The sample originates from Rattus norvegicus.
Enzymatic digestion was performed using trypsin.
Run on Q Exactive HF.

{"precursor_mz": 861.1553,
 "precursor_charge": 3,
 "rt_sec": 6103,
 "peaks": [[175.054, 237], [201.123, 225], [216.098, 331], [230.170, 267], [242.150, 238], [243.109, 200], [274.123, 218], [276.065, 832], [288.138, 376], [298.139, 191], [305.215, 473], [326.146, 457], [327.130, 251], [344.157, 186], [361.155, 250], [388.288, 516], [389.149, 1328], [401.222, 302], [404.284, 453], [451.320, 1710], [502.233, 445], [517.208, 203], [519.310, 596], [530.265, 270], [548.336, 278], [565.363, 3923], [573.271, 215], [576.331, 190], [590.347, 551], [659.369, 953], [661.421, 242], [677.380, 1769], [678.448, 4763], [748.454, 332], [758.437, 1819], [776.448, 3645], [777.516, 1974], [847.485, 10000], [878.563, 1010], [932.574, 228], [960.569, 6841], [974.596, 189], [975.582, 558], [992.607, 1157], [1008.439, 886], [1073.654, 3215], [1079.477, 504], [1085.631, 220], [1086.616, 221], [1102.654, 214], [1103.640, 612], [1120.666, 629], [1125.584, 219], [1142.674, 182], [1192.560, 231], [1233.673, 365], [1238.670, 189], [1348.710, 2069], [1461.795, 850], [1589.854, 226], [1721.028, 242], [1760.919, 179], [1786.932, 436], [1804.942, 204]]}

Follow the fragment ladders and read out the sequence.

Charge 3+ and m/z 861.1553 put the neutral mass of the precursor at 2580.444 Da.

For the y series, read from the C-terminus and start from water plus a proton (19.018):
y1 451.320: +432.302 = K(+304.21)
y2 565.363: +114.043 = N
y3 678.448: +113.085 = L/I
y4 777.516: +99.068 = V
y5 878.563: +101.047 = T
y6 992.607: +114.044 = N
y7 1120.666: +128.059 = Q
MH+ - last y ion: 1460.79 = an unresolved gap

The b-ion series, read from the N-terminus, with a start of 1.007 (one proton):
b1 404.284: +403.277 = V with the terminal +304.21
b2 519.310: +115.026 = D
b3 590.347: +71.037 = A
b4 677.380: +87.033 = S
b5 776.448: +99.068 = V
b6 847.485: +71.037 = A
b7 960.569: +113.084 = L/I
b8 1073.654: +113.085 = L/I
b9 1233.673: +160.019 = C(+57.02)
b10 1348.710: +115.037 = D
b11 1461.795: +113.085 = L/I
b12 1589.854: +128.059 = Q
b14 1804.942: +215.088 = a gap, perhaps N + T, or Q + S

The spectrum matches [TMTpro]-VDASVALLC[Carbamidomethyl]DIQNTVINK[TMTpro], whose calculated mass is 2580.444 Da. These steps cannot tell L from I.

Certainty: secure
Assignments: {"internal-TV": 201.123, "internal-NT": 216.098, "internal-IQ": 242.150, "internal-QN": 243.109, "internal-LC[Carbamidomethyl]": 274.123, "internal-C[Carbamidomethyl]D": 276.065, "whole tag": 305.215, "internal-QNT-H2O": 326.146, "internal-QNT": 344.157, "internal-LC[Carbamidomethyl]D": 389.149, "b1": 404.284, "y1": 451.320, "internal-LLC[Carbamidomethyl]D": 502.233, "internal-C[Carbamidomethyl]DIQ": 517.208, "b2": 519.310, "y2-NH3": 548.336, "y2": 565.363, "b3": 590.347, "b4-H2O": 659.369, "y3-NH3": 661.421, "b4": 677.380, "y3": 678.448, "a5": 748.454, "b5-H2O": 758.437, "b5": 776.448, "y4": 777.516, "b6": 847.485, "y5": 878.563, "a7": 932.574, "b7": 960.569, "y6-H2O": 974.596, "y6-NH3": 975.582, "y6": 992.607, "b8": 1073.654, "y7-H2O": 1102.654, "y7-NH3": 1103.640, "y7": 1120.666, "b9": 1233.673, "b10": 1348.710, "b11": 1461.795, "b12": 1589.854, "b14-H2O": 1786.932, "b14": 1804.942}